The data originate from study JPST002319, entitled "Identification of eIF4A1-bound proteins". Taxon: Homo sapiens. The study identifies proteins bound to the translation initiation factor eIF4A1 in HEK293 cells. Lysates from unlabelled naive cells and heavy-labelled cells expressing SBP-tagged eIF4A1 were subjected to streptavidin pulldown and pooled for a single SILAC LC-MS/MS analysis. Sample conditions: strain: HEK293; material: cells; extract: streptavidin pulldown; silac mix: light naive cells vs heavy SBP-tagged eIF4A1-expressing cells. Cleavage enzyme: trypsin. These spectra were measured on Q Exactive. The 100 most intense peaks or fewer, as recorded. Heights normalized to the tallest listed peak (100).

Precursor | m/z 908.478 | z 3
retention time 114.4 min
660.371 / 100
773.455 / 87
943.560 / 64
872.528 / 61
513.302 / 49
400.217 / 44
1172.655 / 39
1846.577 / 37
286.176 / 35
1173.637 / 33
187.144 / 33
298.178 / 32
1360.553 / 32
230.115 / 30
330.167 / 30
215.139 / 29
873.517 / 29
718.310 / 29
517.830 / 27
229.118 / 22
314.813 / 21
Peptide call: LDTLC(cam)DLYETLTITQAVIFINTR(+10) 50%; else LDTLC(cam)DLYETLTITQAVIFLNTR(+10) 50%
Leucine and isoleucine cannot be told apart here.
Neutral mass: 2722.412 Da
Identified fragments, assuming the first: y5+ (660.371) | y6+ (773.455) | y8+ (943.560) | y7+ (872.528) | y4+ (513.302) | y3+ (400.217) | y2+ (286.176) | int TL-CO (187.144) | int TQ (230.115) | b3+ (330.167) | int TL (215.139) | b6+ (718.310) | b2+ (229.118)